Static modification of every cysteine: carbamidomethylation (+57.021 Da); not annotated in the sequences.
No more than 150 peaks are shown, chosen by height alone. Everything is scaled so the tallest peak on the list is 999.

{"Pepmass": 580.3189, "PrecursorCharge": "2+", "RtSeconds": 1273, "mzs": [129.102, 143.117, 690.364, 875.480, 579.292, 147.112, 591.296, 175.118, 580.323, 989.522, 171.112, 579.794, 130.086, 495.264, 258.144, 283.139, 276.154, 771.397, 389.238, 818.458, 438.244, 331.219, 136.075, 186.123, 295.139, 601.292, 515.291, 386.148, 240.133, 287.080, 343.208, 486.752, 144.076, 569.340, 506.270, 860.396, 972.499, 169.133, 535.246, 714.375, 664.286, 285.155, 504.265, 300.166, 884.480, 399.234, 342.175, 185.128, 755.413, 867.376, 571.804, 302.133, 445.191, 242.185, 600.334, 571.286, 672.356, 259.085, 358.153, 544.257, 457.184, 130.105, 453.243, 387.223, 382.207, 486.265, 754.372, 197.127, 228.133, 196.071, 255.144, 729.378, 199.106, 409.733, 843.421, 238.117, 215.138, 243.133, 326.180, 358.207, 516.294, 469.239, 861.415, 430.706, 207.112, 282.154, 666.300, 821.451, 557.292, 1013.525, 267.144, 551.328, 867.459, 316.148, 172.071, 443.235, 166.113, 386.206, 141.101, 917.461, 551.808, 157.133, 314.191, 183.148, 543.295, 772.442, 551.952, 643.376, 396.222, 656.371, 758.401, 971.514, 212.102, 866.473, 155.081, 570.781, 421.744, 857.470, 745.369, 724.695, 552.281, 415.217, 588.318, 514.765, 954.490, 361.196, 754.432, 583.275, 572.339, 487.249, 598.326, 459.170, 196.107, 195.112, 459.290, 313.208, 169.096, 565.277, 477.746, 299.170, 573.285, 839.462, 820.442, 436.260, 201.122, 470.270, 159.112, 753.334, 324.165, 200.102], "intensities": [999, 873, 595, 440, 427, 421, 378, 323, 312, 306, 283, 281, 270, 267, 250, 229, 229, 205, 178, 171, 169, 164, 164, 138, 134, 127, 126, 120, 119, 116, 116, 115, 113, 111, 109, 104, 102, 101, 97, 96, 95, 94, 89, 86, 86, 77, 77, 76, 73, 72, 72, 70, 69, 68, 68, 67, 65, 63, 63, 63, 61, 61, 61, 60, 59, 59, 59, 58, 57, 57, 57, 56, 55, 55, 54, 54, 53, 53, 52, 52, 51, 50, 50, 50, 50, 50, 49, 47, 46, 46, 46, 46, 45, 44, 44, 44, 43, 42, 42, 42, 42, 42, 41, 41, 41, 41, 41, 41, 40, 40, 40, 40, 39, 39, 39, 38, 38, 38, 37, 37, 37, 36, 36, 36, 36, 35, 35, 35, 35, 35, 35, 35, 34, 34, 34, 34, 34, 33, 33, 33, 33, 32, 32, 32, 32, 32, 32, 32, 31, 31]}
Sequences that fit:
- GLNGKVSDLEK | secure
Precursor error: -1.0 ppm
Explained intensity: 56%
Bonds covered: 10 of 10
Taxon: Homo sapiens
Stretches of unproven order: none
Labelled peaks:
- y1-H2O, 129.10
- a2, 143.12
- y6, 690.36
- y8, 875.48
- y1, 147.11
- y5, 591.30
- y9, 989.52
- b2, 171.11
- y1-NH3, 130.09
- y9²⁺, 495.26
- y2-H2O, 258.14
- y2, 276.15
- b8, 771.40
- y3, 389.24
- y7, 818.46
- y8²⁺, 438.24
- int. GK, 186.12
- y9-NH3²⁺, 486.75
- int. NG-CO, 144.08
- b6, 569.34
- y9-NH3, 972.50
- b3, 285.16
- y4, 504.27
- int. NGK, 300.17
- b9, 884.48
- int. NGKV, 399.23
- b4, 342.18
- prec-NH3²⁺, 571.80
- int. VSD, 302.13
- int. SDLE, 445.19
- y6-H2O, 672.36
- y1-H2O iso1, 130.11
- b5-NH3, 453.24
- b8-NH3, 754.37
- int. LN, 228.13
- y7²⁺, 409.73
- int. LE-CO, 215.14
- int. LE, 243.13
- b10, 1013.53
- b3-H2O, 267.14
- b6-H2O, 551.33
- b9-NH3, 867.46
- int. SDL, 316.15
- int. NG, 172.07
- b8²⁺, 386.21
- y10²⁺, 551.81
- y10-NH3²⁺, 543.30
- b7, 656.37
- y9-H2O, 971.51
- b9-H2O, 866.47
- y8-H2O, 857.47
- int. VSDL, 415.22
- y5-H2O, 573.29
- b5, 470.27
- b4-H2O, 324.17

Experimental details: The sample originates from Homo sapiens. Conditions of this sample: clinical group: histologically normal; time: fetal; material: heart; extract: basic reversed-phase peptide fractionation; method: basic reversed-phase fractionation, LTQ Orbitrap Elite; fraction: 06. The proteins were cleaved with trypsin. Which fragmentation method? HCD.